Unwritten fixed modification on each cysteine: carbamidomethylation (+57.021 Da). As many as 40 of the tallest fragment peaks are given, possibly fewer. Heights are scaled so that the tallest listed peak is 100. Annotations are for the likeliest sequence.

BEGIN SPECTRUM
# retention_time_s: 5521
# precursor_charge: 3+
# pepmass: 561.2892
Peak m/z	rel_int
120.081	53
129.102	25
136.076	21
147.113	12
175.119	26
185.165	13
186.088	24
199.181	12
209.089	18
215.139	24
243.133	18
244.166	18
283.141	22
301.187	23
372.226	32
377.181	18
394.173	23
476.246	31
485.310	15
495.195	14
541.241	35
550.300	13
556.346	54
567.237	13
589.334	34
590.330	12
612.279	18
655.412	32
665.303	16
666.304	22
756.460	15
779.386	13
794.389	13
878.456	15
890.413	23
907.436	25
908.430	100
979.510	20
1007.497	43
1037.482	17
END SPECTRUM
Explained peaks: 120.08 -> immonium F, 129.10 -> y1-H2O+, 147.11 -> y1+, 209.09 -> b2+, 244.17 -> y2+, 283.14 -> internal PGQ, 301.19 -> y3+, 372.23 -> y4+, 394.17 -> b4+, 485.31 -> y5+, 541.24 -> b5+, 556.35 -> y6+, 612.28 -> b6+, 655.41 -> y7+, 665.30 -> b7-H2O+, 756.46 -> y8+
Match: (pyro)-QPGQFAANETVAIAGPK
Probability: 0.99
Alternatives: none
Backbone bonds with an ion: 12 of 16
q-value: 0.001
Order not shown by the fragments: Q1-P2, G3-Q4, A7-E9

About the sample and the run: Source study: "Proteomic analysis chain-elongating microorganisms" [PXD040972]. Conditions of this sample: organism: Clostridium kluyveri-dominated enrichment culture; material: cell pellet; medium: mineral medium. Digestion was done with trypsin. The peptide ions were fragmented by HCD; the mass spectrometer was Q Exactive.